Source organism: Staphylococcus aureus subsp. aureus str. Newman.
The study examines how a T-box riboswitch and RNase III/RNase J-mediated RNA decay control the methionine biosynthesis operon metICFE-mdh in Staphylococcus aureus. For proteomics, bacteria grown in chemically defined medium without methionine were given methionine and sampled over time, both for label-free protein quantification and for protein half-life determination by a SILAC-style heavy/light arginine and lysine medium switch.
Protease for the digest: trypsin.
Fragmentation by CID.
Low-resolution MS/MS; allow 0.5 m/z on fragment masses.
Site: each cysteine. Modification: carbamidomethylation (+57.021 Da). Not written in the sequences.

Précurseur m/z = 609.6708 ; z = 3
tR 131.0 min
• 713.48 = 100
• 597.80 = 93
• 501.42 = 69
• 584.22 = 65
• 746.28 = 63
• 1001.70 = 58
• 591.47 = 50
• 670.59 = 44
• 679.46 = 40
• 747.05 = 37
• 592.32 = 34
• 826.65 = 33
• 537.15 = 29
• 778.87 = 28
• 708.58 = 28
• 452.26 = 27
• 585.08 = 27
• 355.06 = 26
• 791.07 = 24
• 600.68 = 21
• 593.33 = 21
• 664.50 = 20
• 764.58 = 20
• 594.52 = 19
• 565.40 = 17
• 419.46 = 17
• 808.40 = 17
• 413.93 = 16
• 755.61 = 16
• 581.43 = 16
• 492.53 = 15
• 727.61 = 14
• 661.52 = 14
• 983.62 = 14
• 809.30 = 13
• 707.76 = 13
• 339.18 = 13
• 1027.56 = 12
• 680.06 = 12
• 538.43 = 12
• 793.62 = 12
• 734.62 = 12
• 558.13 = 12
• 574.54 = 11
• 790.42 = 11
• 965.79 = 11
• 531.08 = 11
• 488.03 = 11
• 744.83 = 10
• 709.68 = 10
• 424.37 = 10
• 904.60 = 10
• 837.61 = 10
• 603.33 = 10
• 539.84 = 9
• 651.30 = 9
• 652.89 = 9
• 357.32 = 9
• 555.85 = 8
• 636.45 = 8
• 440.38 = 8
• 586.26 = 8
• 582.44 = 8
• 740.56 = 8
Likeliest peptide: EAVGIQDLPSTLYTALK[Label:13C(6)15N(2)] (99%)
PTMs: a heavy SILAC label on K17
Calculated mass: 1825.9917 Da
Error: -0.6 ppm
Intensity explained: 29%
Bonds covered: 8 of 16
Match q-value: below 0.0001
Precursor neutral mass: 1825.991 Da
Ions assigned: y4 = 440.38; y5 = 603.33; y8 = 904.60; y9 = 1001.70; y9²⁺ = 501.42; y10²⁺ = 558.13; y12²⁺ = 679.46; y14²⁺ = 764.58; b4 = 357.32; b7 = 713.48; b8 = 826.65; b8²⁺ = 413.93; b6-NH3 = 581.43; y3 or b4-H2O = 339.18; b6-NH3 iso1 = 582.44